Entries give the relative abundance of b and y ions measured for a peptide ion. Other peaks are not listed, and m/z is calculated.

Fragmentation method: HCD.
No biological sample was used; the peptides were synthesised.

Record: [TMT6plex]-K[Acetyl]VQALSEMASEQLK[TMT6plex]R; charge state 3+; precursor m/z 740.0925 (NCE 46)
175.119 390 y1
200.642 30 b1^2+
250.176 20 b2^2+
266.692 20 y2^2+
314.205 170 b3^2+
323.234 10 y3^2+
349.724 110 b4^2+
387.263 70 y4^2+
400.276 999 b1
406.266 20 b5^2+
449.782 30 b6^2+
499.344 420 b2
530.819 20 y7^2+
532.377 30 y2
596.339 30 y8^2+
627.403 480 b3
645.461 30 y3
698.440 360 b4
773.519 40 y4
811.524 100 b5
898.556 50 b6
902.562 20 y5
989.594 50 y6
1027.599 50 b7
1060.631 40 y7
1191.672 30 y8
1320.714 20 y9
1407.746 50 y10
1520.830 20 y11
1591.868 10 y12

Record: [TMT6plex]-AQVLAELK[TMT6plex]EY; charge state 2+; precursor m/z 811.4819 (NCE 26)
301.207 210 b1
429.266 180 b2
528.334 310 b3
641.418 300 b4
656.424 549 b8^2+
668.382 150 y3
712.456 210 b5
720.945 999 b9^2+
781.466 290 y4
841.498 290 b6
910.508 220 y5
954.582 130 b7
981.545 360 y6
1094.630 390 y7
1193.698 200 y8
1321.756 180 y9

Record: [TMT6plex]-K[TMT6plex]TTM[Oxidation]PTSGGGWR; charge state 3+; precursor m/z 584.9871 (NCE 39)
175.119 679 y1
294.218 230 b1^2+
344.742 260 b2^2+
361.198 30 y2
395.265 999 b3^2+
409.201 90 y8^2+
418.220 40 y3
468.783 210 b4^2+
475.241 60 y4
532.263 220 y5
567.833 60 b6^2+
587.428 90 b1
619.295 360 y6
639.860 20 b8^2+
668.371 30 b9^2+
688.476 40 b2
696.881 70 b10^2+
720.342 160 y7
789.921 30 b11^2+
817.395 519 y8
936.559 20 b4

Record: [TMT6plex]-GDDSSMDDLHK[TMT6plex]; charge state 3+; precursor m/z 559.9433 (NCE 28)
257.171 999 y2^2+
313.713 555 y3^2+
371.226 333 y4^2+
376.276 777 y1
513.335 777 y2
517.246 222 b3
581.292 222 y8^2+
651.777 222 b10^2+
691.310 222 b5
937.377 111 b7
1052.404 666 b8
1165.488 333 b9

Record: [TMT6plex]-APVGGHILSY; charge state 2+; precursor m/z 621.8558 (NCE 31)
269.113 20 y2
301.207 20 b1
374.719 999 b6^2+
431.261 330 b7^2+
487.803 120 b8^2+
497.328 10 b3
531.319 70 b9^2+
554.350 10 b4
611.371 200 b5
748.430 130 b6
861.514 20 b7

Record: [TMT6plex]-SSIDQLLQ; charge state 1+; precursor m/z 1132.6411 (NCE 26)
317.202 40 b1
404.234 50 b2
517.318 120 b3
632.345 589 b4
760.404 390 b5
873.488 779 b6
986.572 999 b7

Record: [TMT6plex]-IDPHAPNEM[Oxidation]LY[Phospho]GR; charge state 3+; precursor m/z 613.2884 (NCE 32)
175.119 40 y1
232.140 20 y2
343.254 20 b1
346.700 220 b4^2+
382.219 80 b5^2+
458.281 999 b2
475.170 30 y3
487.766 10 b7^2+
538.218 180 y8^2+
555.334 110 b3
573.736 70 y9^2+
588.254 30 y4
625.805 10 b9^2+
642.266 40 y10^2+
690.792 310 y11^2+
692.393 100 b4
735.290 30 y5
763.430 90 b5
864.332 20 y6
978.375 30 y7
1075.428 130 y8
1146.465 50 y9

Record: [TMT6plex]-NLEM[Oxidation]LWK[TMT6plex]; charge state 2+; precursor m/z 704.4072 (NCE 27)
344.213 609 b1
376.276 999 y1
457.297 509 b2
562.355 579 y2
586.340 779 b3
675.439 410 y3
822.474 330 y4
846.459 330 b5
951.517 190 y5
1032.539 250 b6
1064.601 180 y6

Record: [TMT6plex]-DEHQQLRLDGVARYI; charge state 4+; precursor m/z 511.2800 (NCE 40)
132.102 80 y1
295.165 70 y2
306.153 170 b3^2+
345.197 719 b1
370.182 140 b4^2+
455.576 70 b9^3+
474.240 999 b2
522.303 260 y4
523.627 60 y13^3+
531.806 80 y9^2+
588.348 130 y10^2+
611.299 320 b3
621.372 90 y5
652.378 290 y11^2+
678.393 440 y6
711.370 150 b10^2+
716.407 320 y12^2+
739.357 40 b4
793.420 110 y7
906.504 60 y8

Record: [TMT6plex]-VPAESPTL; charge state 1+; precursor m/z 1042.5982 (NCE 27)
233.150 10 y2
329.239 689 b1
330.202 160 y3
417.234 70 y4
426.291 30 b2
497.328 100 b3
546.277 10 y5
626.371 410 b4
713.403 519 b5
714.367 999 y7
911.504 80 b7

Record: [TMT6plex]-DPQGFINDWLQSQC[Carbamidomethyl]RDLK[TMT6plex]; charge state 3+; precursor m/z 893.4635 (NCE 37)
345.197 999 b1
376.276 190 y1
442.250 30 b2
489.360 270 y2
568.308 40 y7^2+
570.308 80 b3
604.387 70 y3
627.330 110 b4
632.337 50 y8^2+
688.880 70 y9^2+
774.398 190 b5
781.919 470 y10^2+
839.433 40 y11^2+
887.482 150 b6
896.454 60 y12^2+
920.518 30 y5
952.996 50 y13^2+
1001.525 50 b7
1026.530 20 y14^2+
1038.002 20 b15^2+
1055.041 70 y15^2+
1095.515 40 b16^2+
1116.552 220 b8
1135.609 50 y7
1167.597 390 y17^2+
1263.668 50 y8
1302.632 30 b9

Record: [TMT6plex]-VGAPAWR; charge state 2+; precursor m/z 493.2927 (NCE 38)
175.119 949 y1
329.239 280 b1
361.198 50 y2
386.260 210 b2
432.235 20 y3
457.297 869 b3
529.288 190 y4
554.350 140 b4
600.325 80 y5
625.387 999 b5
657.347 529 y6
811.466 150 b6

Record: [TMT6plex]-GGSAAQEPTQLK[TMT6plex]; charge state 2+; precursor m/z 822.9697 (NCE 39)
287.192 150 b1
344.213 160 b2
376.276 769 y1
431.245 390 b3
489.360 400 y2
502.282 609 b4
573.319 659 b5
617.418 210 y3
701.378 779 b6
718.466 80 y4
815.519 999 y5
830.421 949 b7
927.473 30 b8
944.561 150 y6
1028.521 70 b9
1072.620 50 y7
1143.657 50 y8
1156.580 100 b10
1269.664 50 b11

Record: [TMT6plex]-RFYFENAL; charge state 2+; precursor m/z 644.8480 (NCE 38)
132.102 210 y1
203.139 150 y2
317.182 20 y3
386.271 100 b1
422.239 120 b4^2+
486.761 639 b5^2+
533.340 40 b2
543.782 999 b6^2+
579.301 200 b7^2+
696.403 60 b3
843.471 60 b4
972.514 160 b5
1086.557 180 b6
1157.594 20 b7